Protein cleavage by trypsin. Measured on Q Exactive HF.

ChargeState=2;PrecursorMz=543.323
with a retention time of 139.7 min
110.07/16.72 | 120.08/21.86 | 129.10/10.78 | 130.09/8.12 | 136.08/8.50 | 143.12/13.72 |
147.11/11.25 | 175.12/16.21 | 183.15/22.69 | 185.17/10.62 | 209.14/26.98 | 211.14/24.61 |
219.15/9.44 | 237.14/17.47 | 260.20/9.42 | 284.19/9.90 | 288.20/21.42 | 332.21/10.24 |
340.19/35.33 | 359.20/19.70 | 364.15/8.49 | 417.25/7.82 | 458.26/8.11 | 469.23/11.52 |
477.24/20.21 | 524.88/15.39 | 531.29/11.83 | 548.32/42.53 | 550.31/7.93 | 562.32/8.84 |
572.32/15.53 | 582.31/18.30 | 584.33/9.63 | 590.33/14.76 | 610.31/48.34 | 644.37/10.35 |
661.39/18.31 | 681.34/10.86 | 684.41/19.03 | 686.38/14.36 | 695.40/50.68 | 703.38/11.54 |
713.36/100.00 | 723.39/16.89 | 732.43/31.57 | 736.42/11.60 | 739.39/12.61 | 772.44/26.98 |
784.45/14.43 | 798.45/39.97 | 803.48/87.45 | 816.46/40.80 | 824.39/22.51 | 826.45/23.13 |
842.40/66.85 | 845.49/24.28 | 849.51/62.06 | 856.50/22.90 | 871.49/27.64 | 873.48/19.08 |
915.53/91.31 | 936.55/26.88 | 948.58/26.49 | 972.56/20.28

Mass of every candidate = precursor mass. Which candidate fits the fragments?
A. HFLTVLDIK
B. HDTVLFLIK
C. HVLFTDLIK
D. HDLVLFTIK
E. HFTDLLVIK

C = HVLFTDLIK.

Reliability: very high, 99%
Peak assignments: 110.07 (imm(H)), 120.08 (imm(F)), 129.10 (y1-H2O), 130.09 (y1-NH3), 147.11 (y1), 209.14 (a2), 237.14 (b2), 260.20 (y2), 332.21 (b3-H2O), 364.15 (int FTD), 477.24 (int LFTD), 713.36 (b6), 736.42 (y6), 798.45 (a7), 826.45 (b7), 849.51 (y7), 948.58 (y8)